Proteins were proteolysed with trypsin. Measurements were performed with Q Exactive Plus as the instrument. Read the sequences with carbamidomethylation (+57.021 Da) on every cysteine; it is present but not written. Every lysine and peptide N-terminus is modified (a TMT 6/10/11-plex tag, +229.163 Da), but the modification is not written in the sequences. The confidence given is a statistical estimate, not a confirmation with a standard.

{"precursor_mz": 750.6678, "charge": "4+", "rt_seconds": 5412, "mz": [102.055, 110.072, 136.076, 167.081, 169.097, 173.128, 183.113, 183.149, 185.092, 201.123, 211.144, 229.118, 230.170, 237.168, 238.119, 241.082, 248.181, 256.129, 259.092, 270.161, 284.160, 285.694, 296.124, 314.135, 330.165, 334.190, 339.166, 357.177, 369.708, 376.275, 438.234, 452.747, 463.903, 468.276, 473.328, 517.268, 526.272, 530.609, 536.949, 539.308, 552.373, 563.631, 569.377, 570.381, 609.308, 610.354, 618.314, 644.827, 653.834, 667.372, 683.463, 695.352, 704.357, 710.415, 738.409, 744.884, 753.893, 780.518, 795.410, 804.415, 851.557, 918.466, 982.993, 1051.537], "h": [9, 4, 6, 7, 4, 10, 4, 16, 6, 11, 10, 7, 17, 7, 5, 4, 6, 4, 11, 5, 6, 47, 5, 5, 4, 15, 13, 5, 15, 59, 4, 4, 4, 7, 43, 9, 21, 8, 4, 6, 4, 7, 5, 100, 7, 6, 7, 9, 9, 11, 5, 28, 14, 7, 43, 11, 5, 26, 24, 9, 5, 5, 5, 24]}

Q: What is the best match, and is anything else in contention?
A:
#1 THAAGAPSEPSATVTVEELAAPLPPK, 99%

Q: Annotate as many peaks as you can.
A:
immonium E: 102.06
immonium H: 110.07
internal-PS-H2O: 167.08
internal-AP: 169.10
internal-TV-CO: 173.13
internal-TV-H2O: 183.11
internal-PL-CO: 183.15
internal-PS: 185.09
internal-TV: 201.12
internal-PL: 211.14
internal-VE: 229.12
intact tag: 230.17
y(2)++: 237.17
internal-APS-H2O: 238.12
internal-EE-H2O: 241.08
internal-APS: 256.13
internal-EE: 259.09
b(3)++: 270.16
y(3)++: 285.69
internal-PSE-H2O: 296.12
internal-PSE: 314.14
internal-TVE: 330.17
b(5)++: 334.19
internal-PSAT: 357.18
b(6)++: 369.71
y(1): 376.28
b(8)-H2O++: 452.75
b(2): 468.28
y(2): 473.33
b(9)-H2O++: 517.27
b(9)++: 526.27
b(3): 539.31
y(3)-H2O: 552.37
y(3): 570.38
b(11)-H2O++: 609.31
b(4): 610.35
b(11)++: 618.31
b(12)-H2O++: 644.83
b(12)++: 653.83
b(5): 667.37
y(4): 683.46
b(13)-H2O++: 695.35
b(13)++: 704.36
a(6): 710.42
b(6): 738.41
b(14)-H2O++: 744.88
b(14)++: 753.89
y(5): 780.52
b(15)-H2O++: 795.41
b(15)++: 804.42
y(6): 851.56
b(17)++: 918.47
b(18)++: 982.99
b(9): 1051.54

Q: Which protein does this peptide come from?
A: Alpha-1-B glycoprotein (A1BG, A0A8I3MIF9), residues 280 to 305.

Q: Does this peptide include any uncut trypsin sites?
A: No missed sites.

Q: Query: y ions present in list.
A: y1, y2, y3, y4, y5 and y6.